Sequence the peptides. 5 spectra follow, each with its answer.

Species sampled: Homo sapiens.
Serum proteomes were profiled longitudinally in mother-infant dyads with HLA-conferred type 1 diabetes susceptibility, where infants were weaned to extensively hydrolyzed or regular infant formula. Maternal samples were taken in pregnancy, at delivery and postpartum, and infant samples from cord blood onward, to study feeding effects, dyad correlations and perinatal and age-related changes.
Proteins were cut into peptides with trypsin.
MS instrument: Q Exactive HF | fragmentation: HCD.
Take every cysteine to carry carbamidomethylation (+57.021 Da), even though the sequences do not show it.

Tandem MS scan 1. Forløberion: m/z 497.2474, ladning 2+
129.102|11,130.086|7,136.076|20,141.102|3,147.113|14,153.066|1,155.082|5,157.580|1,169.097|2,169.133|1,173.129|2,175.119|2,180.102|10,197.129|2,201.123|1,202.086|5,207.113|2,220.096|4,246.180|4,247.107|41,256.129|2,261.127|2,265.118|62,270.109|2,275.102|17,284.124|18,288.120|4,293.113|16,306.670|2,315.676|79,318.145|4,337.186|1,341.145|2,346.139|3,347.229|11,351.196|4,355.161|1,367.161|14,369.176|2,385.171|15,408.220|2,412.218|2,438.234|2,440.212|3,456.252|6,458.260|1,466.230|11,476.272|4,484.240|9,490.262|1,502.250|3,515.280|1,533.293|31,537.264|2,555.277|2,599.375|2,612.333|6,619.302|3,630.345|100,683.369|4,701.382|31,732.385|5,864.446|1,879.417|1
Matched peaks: 129.102 is y1-H2O; 130.086 is y1-NH3; 136.076 is immonium Y; 141.102 is AP-CO internal; 147.113 is y1; 155.082 is PG internal; 169.097 is AP internal; 173.129 is TV-CO internal; 201.123 is TV internal; 246.180 is y2; 265.118 is a2; 270.109 is GET-H2O internal; 275.102 is b2-H2O; 284.124 is PGE internal; 288.120 is GET internal; 293.113 is b2; 306.670 is y6-H2O²⁺; 315.676 is y6²⁺; 346.139 is b3-H2O; 347.229 is y3; 351.196 is y7²⁺; 355.161 is APGE internal; 385.171 is PGET internal; 458.260 is y4-H2O; 476.272 is y4; 484.240 is PGETV internal; 515.280 is y5-H2O; 533.293 is y5; 612.333 is y6-H2O; 630.345 is y6; 683.369 is y7-H2O; 701.382 is y7; 864.446 is y8
Top hit: EYAPGETVK
Probability: 0.99
Chemical formula: C44H68N10O16 | Precursor error: -1.2 ppm

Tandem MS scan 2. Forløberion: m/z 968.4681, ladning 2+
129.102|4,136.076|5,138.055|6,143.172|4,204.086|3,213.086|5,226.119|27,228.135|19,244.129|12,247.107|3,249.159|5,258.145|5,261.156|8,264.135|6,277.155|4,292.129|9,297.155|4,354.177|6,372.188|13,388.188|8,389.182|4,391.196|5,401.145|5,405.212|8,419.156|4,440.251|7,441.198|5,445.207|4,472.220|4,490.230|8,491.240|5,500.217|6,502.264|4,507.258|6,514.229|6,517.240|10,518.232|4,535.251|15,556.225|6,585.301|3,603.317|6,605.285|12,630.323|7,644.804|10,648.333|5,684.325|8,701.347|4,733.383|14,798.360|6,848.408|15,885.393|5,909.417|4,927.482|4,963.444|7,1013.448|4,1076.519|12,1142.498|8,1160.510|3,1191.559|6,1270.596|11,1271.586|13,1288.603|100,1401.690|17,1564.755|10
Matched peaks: 129.102 is y1-H2O; 136.076 is immonium Y; 213.086 is PD internal; 226.119 is b3-H2O; 228.135 is VQ internal; 244.129 is b3; 249.159 is YL-CO internal; 258.145 is y2-H2O; 264.135 is QY-CO internal; 277.155 is YL internal; 292.129 is QY internal; 354.177 is b4-H2O; 372.188 is b4; 391.196 is VQY internal; 405.212 is QYL internal; 441.198 is PDLD internal; 445.207 is DKNS internal; 491.240 is y4; 502.264 is QYLP internal; 507.258 is a5; 517.240 is b5-H2O; 518.232 is b5-NH3; 535.251 is b5; 556.225 is PDLDD internal; 605.285 is y5; 630.323 is b6-H2O; 644.804 is y11²⁺; 648.333 is b6; 701.347 is y12²⁺; 733.383 is y6; 848.408 is y7; 963.444 is y8; 1076.519 is y9; 1191.559 is y10; 1270.596 is y11-H2O; 1271.586 is y11-NH3; 1288.603 is y11; 1401.690 is y12; 1564.755 is y13
Top hit: GSVQYLPDLDDKNSQEK
Probability: 0.99
Chemical formula: C82H130N22O32 | Precursor error: -0.3 ppm

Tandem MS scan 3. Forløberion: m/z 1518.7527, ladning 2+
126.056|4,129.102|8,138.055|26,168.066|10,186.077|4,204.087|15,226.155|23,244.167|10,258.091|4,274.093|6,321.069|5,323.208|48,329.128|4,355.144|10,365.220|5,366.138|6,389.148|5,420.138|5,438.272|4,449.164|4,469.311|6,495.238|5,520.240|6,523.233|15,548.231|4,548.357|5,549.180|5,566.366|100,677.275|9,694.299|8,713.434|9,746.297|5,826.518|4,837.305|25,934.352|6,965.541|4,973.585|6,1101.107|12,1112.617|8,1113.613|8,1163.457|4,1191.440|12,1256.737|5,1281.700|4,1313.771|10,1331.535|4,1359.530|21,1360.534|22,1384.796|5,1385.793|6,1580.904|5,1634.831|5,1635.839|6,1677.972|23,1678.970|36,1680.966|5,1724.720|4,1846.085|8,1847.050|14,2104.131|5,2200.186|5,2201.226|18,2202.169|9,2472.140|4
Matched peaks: 129.102 is y1-H2O; 226.155 is y2-H2O; 244.167 is y2; 323.208 is PPK internal; 329.128 is CPA internal; 355.144 is CPP internal; 365.220 is APPV internal; 389.148 is CVE internal; 420.138 is CCV internal; 449.164 is b3; 469.311 is y4; 520.240 is a4; 523.233 is PPCPA internal; 548.231 is b4; 549.180 is CCVE internal; 566.366 is y5; 677.275 is b5; 713.434 is y6; 826.518 is y7; 837.305 is b6; 934.352 is b7; 973.585 is y8; 1191.440 is b9; 1256.737 is y11; 1313.771 is y12; 1331.535 is a11; 1359.530 is b11; 1360.534 is b11 isotope; 1384.796 is y13; 1385.793 is y13 isotope; 1677.972 is y16; 1678.970 is y16 isotope; 2200.186 is y21
Top hit: KCCVECPPCPAPPVAGPSVFLFPPKPK
Probability: 0.99
Chemical formula: C138H214N34O35S4 | Precursor error: +0.5 ppm

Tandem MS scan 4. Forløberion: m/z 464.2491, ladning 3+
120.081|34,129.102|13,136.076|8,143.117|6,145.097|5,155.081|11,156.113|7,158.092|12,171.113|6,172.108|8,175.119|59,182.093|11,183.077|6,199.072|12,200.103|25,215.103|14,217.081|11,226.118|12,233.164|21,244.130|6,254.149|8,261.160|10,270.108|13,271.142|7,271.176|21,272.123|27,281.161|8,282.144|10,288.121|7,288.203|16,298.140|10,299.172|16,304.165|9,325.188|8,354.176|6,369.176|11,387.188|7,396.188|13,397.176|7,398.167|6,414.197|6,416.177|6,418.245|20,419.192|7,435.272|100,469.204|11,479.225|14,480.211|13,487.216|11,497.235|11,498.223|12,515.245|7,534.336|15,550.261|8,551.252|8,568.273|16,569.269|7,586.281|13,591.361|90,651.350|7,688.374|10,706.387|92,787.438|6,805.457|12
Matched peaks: 120.081 is immonium F; 143.117 is AV-CO internal; 158.092 is y1-NH3; 171.113 is AV internal; 172.108 is a2; 175.119 is y1; 182.093 is b2-H2O; 183.077 is b2-NH3; 199.072 is DT-H2O internal; 200.103 is b2; 215.103 is VD internal; 217.081 is DT internal; 233.164 is FI-CO internal; 261.160 is FI internal; 270.108 is DTA-H2O internal; 271.176 is a3; 272.123 is VDG internal; 281.161 is b3-H2O; 282.144 is b3-NH3; 288.121 is DTA internal; 288.203 is y2; 299.172 is b3; 304.165 is GVF internal; 387.188 is AVDT internal; 396.188 is b4-H2O; 397.176 is b4-NH3; 414.197 is b4; 418.245 is y3-NH3; 419.192 is DGVF internal; 435.272 is y3; 497.235 is b5-H2O; 498.223 is b5-NH3; 515.245 is b5; 534.336 is y4; 568.273 is b6-H2O; 586.281 is b6; 591.361 is y5; 688.374 is y6-H2O; 706.387 is y6; 787.438 is y7-H2O; 805.457 is y7
Top hit: QAVDTAVDGVFIR
Probability: 0.99
Chemical formula: C61H99N17O20 | Precursor error: +0.2 ppm

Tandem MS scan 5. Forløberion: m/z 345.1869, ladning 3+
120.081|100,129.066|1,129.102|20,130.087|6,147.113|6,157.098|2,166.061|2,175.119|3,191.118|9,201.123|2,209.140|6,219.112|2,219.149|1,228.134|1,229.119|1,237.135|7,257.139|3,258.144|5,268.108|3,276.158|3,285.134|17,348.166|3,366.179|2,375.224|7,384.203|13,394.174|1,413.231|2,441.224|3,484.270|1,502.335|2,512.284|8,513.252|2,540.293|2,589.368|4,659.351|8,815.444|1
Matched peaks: 120.081 is immonium F; 129.066 is AG internal; 129.102 is y1-H2O; 130.087 is y1-NH3; 147.113 is y1; 157.098 is GV internal; 191.118 is a2; 201.123 is VE-CO internal; 209.140 is HV-CO internal; 219.112 is b2; 228.134 is AGV internal; 229.119 is VE internal; 237.135 is HV internal; 257.139 is FH-CO internal; 258.144 is y2-H2O; 276.158 is y2; 285.134 is FH internal; 348.166 is HVE-H2O internal; 366.179 is HVE internal; 375.224 is y3; 384.203 is VFH internal; 441.224 is GVFH internal; 512.284 is y4; 659.351 is y5; 815.444 is y7
Top hit: FAGVFHVEK
Probability: 0.99
Chemical formula: C50H72N12O12 | Precursor error: -0.4 ppm